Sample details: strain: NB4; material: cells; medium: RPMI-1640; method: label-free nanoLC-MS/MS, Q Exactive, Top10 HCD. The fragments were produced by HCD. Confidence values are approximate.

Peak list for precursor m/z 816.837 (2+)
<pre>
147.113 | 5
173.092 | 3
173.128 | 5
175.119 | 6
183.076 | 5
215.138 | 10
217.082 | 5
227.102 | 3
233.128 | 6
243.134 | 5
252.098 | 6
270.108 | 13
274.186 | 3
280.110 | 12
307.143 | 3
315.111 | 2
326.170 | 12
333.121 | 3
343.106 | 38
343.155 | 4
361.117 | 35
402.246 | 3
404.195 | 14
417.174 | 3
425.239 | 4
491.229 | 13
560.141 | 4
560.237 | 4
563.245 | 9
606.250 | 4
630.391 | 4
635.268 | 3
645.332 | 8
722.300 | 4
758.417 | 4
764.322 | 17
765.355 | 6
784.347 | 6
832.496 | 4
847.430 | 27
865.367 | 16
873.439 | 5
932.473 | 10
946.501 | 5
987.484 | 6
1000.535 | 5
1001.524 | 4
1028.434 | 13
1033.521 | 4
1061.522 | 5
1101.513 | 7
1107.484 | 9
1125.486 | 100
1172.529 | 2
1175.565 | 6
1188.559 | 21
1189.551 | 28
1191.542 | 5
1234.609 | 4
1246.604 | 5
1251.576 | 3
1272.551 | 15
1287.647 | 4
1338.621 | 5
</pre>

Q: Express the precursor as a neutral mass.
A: 1631.659 Da [(m/z − 1.00728) × 2].

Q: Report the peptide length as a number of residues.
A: A total of 14 residues.

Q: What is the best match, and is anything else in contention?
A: EAC[Carbamidomethyl]FPYTGTDSPC[Carbamidomethyl]K (near certain, 99%)

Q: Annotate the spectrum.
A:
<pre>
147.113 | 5 y1+
173.092 | 3 a2+
173.128 | 5 ?
175.119 | 6 ?
183.076 | 5 b2-H2O+
215.138 | 10 ?
217.082 | 5 internal-TD
227.102 | 3 ?
233.128 | 6 ?
243.134 | 5 ?
252.098 | 6 ?
270.108 | 13 ?
274.186 | 3 ?
280.110 | 12 ?
307.143 | 3 y2+
315.111 | 2 ?
326.170 | 12 ?
333.121 | 3 a3+
343.106 | 38 b3-H2O+
343.155 | 4 ?
361.117 | 35 b3+
402.246 | 3 ?
404.195 | 14 y3+
417.174 | 3 ?
425.239 | 4 ?
491.229 | 13 y4+
560.141 | 4 ?
560.237 | 4 ?
563.245 | 9 y10++
606.250 | 4 y5+
630.391 | 4 ?
635.268 | 3 internal-PYTGTD
645.332 | 8 ?
722.300 | 4 ?
758.417 | 4 ?
764.322 | 17 y7+
765.355 | 6 ?
784.347 | 6 ?
832.496 | 4 ?
847.430 | 27 ?
865.367 | 16 y8+
873.439 | 5 ?
932.473 | 10 ?
946.501 | 5 ?
987.484 | 6 ?
1000.535 | 5 ?
1001.524 | 4 ?
1028.434 | 13 y9+
1033.521 | 4 ?
1061.522 | 5 ?
1101.513 | 7 ?
1107.484 | 9 y10-H2O+
1125.486 | 100 y10+
1172.529 | 2 ?
1175.565 | 6 ?
1188.559 | 21 ?
1189.551 | 28 ?
1191.542 | 5 ?
1234.609 | 4 ?
1246.604 | 5 ?
1251.576 | 3 ?
1272.551 | 15 y11+
1287.647 | 4 ?
1338.621 | 5 ?
</pre>

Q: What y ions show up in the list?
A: y1, y2, y3, y4, y5, y7, y8, y9, y10 and y11.

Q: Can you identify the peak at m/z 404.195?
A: The signal at m/z 404.195 is annotated y3+: the last 3 residues (PCK), charge 1+.